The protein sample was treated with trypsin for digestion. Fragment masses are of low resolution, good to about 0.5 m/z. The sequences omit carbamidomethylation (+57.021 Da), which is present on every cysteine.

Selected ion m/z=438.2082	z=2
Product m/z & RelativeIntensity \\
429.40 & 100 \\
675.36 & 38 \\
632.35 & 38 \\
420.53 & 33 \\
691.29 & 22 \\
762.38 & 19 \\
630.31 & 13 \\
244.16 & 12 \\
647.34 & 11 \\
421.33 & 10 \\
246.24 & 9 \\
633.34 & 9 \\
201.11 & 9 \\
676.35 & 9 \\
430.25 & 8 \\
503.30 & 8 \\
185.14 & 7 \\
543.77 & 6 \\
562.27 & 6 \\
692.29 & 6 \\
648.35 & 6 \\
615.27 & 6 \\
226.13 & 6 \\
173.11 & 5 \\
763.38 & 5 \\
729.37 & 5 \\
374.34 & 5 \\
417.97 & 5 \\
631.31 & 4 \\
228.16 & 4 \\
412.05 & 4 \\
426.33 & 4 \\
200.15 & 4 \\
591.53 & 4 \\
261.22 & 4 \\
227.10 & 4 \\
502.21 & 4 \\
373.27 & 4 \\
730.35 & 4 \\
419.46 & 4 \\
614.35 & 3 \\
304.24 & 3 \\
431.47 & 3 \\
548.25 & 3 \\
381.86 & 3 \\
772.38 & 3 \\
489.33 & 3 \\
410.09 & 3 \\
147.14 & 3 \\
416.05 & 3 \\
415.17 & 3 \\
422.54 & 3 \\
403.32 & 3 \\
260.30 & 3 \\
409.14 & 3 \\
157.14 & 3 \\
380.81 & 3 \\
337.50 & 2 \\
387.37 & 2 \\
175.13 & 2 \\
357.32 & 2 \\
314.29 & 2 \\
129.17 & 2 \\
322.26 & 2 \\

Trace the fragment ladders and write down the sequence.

Neutral precursor mass: 874.402 Da, from m/z 438.2082 at charge 2+.

y series, read from the C-terminus, beginning at water plus a proton (19.018):
y1 147.14: +128.12 = K/Q
y2 261.22: +114.08 = N
y3 374.34: +113.12 = L/I
y4 503.30: +128.96 = E
y5 632.35: +129.05 = E
Remainder from the last y ion to MH+: 243.06 = a gap consistent with D + K/Q, or E + N, or G + W, or R + S

b ladder as read from the N-terminus, with a proton (1.007) as the base:
b2 244.16: +243.15 = a gap consistent with D + K/Q, or E + N, or G + W, or R + S
b3 373.27: +129.11 = E
b4 502.21: +128.94 = E
b6 729.37: +227.16 = a gap consistent with A + R, or K/Q + V, or L/I + N
From the last b ion up to MH+ less water: 128.03 = K/Q

From these steps alone: <243.15>EELN(K/Q). Mass does not tell L from I, so L stands for either.

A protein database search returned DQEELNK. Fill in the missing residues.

DQ weighs 243.086, for the gap of 243.15.
Total: 874.403 Da calculated, 874.402 Da from the precursor.

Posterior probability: 0.99
Peak labels: 147.14 -> y(1); 226.13 -> b(2)-H2O; 244.16 -> b(2); 261.22 -> y(2); 373.27 -> b(3); 374.34 -> y(3); 429.40 -> prec-H2O^2; 502.21 -> b(4); 503.30 -> y(4); 614.35 -> y(5)-H2O; 632.35 -> y(5); 633.34 -> y(5)+i; 729.37 -> b(6)